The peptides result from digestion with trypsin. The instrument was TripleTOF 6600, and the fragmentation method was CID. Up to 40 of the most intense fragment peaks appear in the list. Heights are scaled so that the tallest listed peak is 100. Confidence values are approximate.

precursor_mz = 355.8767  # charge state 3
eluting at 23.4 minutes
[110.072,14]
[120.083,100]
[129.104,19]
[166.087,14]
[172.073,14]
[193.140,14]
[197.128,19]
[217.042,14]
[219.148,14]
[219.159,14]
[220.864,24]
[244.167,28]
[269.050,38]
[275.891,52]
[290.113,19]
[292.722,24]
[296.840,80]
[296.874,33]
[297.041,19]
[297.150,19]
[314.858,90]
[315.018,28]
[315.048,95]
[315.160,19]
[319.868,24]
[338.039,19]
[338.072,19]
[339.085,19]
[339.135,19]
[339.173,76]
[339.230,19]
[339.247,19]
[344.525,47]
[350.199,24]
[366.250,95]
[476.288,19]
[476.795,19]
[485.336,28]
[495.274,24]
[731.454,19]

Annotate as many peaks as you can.
244.167 is y2+; 485.336 is y4+; 366.250 is y6++; 476.288 is y8++; 172.073 is b2+; 129.104 is y1-H2O+; 350.199 is precursor-NH3+++; 120.083 is imm(F)

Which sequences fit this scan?
- NGYFVIKPK - probable, 90%